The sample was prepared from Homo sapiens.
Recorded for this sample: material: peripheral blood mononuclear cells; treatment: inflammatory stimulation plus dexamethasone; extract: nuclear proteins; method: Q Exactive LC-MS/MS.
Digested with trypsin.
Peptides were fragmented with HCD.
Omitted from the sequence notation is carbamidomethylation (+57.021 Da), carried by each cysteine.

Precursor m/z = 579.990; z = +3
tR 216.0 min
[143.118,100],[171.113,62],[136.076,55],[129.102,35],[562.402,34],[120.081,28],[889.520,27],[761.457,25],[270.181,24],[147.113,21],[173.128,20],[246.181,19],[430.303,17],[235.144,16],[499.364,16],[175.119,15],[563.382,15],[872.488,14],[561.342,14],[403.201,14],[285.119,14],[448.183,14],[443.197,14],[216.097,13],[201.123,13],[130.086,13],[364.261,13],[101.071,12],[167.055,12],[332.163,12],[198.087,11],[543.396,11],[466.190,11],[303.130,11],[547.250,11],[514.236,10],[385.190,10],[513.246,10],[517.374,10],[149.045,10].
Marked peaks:
  147.113 y1 +K
  246.181 y2 +V
  430.303 y4 +AI
  561.342 y5 +M
  761.457 y7 +SI
  889.520 y8 +Q
  171.113 b2 +AV
  270.181 b3 +V
  129.102 y1-H2O
  130.086 y1-NH3
  872.488 y8-NH3
  143.118 a2
  173.128 int. SI-CO
  198.087 int. QS-H2O
  201.123 int. SI
  216.097 int. QS
  332.163 int. SIM
  403.201 int. SIMA
  101.071 Imm-Q
  136.076 Imm-Y
Proposed peptides:
#1 AVVYSN[+0.9840]TIQSIMAIVK | tentative, 50%
#2 AVVYSNTIQSIMAIVK isolated at M+1 | tentative, 45%
The extra dalton could be deamidation or an isotope peak.